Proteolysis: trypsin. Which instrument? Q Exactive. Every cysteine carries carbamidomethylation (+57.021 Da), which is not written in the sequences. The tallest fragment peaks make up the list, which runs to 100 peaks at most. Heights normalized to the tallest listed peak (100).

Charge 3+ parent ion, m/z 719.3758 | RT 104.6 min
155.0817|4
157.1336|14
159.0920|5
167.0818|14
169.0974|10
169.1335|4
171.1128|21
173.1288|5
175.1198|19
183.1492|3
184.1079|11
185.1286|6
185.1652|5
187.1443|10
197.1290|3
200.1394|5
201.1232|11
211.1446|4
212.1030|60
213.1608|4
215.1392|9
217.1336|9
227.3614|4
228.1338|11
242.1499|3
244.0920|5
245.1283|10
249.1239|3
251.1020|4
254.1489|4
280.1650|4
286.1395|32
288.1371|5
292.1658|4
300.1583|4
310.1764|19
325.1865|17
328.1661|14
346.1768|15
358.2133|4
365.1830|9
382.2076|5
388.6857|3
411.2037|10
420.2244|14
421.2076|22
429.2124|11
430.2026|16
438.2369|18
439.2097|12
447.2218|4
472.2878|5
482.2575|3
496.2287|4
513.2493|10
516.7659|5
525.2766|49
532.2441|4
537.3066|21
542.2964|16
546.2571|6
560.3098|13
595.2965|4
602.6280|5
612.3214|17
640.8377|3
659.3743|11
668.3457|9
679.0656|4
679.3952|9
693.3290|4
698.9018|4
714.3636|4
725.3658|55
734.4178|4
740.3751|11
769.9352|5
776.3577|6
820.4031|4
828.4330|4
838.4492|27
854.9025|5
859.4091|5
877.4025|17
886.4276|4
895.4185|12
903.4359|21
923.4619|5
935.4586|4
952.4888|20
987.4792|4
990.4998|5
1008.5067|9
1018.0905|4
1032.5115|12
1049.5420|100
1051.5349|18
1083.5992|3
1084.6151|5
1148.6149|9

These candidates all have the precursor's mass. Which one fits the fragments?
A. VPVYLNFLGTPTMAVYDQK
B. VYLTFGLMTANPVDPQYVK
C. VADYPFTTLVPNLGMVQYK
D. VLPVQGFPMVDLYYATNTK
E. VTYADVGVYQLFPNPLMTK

Answer: C

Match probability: 99%
Identified fragments:
m/z 169.1335: int. VP-CO
m/z 171.1128: b2
m/z 184.1079: int. PN-CO
m/z 185.1652: int. LV-CO
m/z 187.1443: int. TL-CO
m/z 197.1290: int. VP
m/z 200.1394: int. NL-CO
m/z 212.1030: int. PN
m/z 213.1608: int. LV
m/z 215.1392: int. TL
m/z 217.1336: int. PF-CO
m/z 228.1338: int. NL
m/z 245.1283: int. PF
m/z 249.1239: int. FT
m/z 286.1395: b3
m/z 288.1371: int. GMV
m/z 292.1658: y2-H2O
m/z 310.1764: y2
m/z 325.1865: int. PNL
m/z 328.1661: int. PFT-H2O
m/z 346.1768: int. PFT
m/z 382.2076: int. PNLG
m/z 420.2244: y3-H2O
m/z 421.2076: y3-NH3
m/z 438.2369: y3
m/z 447.2218: int. PFTT
m/z 513.2493: int. PNLGM
m/z 516.7659: y9-NH3++
m/z 525.2766: y9++
m/z 537.3066: y4
m/z 546.2571: b5
m/z 560.3098: int. PFTTL
m/z 612.3214: int. PNLGMV
m/z 659.3743: int. PFTTLV
m/z 668.3457: y5
m/z 693.3290: b6
m/z 725.3658: y6
m/z 776.3577: b7-H2O
m/z 838.4492: y7
m/z 877.4025: b8-H2O
m/z 895.4185: b8
m/z 935.4586: y8-NH3
m/z 952.4888: y8
m/z 990.4998: b9-H2O
m/z 1008.5067: b9
m/z 1032.5115: y9-NH3
m/z 1049.5420: y9
m/z 1148.6149: y10